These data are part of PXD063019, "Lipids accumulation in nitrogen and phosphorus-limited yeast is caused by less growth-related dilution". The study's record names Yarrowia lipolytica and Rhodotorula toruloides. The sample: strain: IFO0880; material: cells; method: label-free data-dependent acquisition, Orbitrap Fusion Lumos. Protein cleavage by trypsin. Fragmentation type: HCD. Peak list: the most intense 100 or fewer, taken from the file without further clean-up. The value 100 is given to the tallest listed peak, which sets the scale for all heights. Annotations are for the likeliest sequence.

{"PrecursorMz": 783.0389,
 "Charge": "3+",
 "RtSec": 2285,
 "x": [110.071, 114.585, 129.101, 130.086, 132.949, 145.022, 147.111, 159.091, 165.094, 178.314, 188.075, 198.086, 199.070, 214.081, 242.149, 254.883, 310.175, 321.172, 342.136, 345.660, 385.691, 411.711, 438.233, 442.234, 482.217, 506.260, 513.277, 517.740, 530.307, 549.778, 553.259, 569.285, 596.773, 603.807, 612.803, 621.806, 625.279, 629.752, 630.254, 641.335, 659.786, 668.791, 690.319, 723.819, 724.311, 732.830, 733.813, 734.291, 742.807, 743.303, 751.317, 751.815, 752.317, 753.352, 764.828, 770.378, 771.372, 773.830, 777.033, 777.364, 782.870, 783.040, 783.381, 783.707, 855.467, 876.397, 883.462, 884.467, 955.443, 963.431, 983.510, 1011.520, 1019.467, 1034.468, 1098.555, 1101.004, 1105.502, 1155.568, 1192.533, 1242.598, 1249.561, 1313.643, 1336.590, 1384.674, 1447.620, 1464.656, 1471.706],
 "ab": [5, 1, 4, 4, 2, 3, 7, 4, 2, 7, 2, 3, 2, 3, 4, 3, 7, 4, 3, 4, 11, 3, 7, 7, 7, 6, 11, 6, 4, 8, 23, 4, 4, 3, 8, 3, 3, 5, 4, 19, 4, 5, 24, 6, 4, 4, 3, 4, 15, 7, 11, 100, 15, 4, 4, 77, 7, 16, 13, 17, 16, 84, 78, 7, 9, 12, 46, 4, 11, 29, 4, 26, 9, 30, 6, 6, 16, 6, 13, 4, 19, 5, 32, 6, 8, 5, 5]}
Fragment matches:
- 147.111: y1
- 310.175: y2
- 438.233: y3
- 553.259: y4
- 690.319: y5
- 345.660: y5(2+)
- 876.397: y6
- 963.431: y7
- 482.217: y7(2+)
- 1034.468: y8
- 517.740: y8(2+)
- 1105.502: y9
- 1192.533: y10
- 596.773: y10(2+)
- 1249.561: y11
- 625.279: y11(2+)
- 1336.590: y12
- 668.791: y12(2+)
- 1464.656: y13
- 732.830: y13(2+)
- 513.277: b4
- 641.335: b5
- 321.172: b5(2+)
- 770.378: b6
- 385.691: b6(2+)
- 883.462: b7
- 442.234: b7(2+)
- 1011.520: b8
- 506.260: b8(2+)
- 1098.555: b9
- 549.778: b9(2+)
- 1155.568: b10
- 1242.598: b11
- 621.806: b11(2+)
- 1313.643: b12
- 1384.674: b13
- 1471.706: b14
- 955.443: b17(2+)
- 1019.467: b18(2+)
- 1101.004: b19(2+)
- 129.101: y1-H2O
- 130.086: y1-NH3
- 659.786: y12-H2O(2+)
- 1447.620: y13-NH3
- 723.819: y13-H2O(2+)
- 724.311: y13-NH3(2+)
- 753.352: b6-NH3
- 569.285: b10-H2O(2+)
- 612.803: b11-H2O(2+)
- 855.467: a7
- 777.033: precursor-H2O(3+)
- 783.040: precursor(3+)
- 242.149: LQ internal
- 110.071: Imm-H
- 159.091: Imm-W
- 777.364: precursor-H2O(3+) 13C
- 783.381: precursor(3+) 13C
- 884.467: b7 13C
Call: RINEQELQSGSAASWHDQYK
Confidence in the match: very strong, 99%
PTMs: none
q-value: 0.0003
Observed mass: 2346.095 Da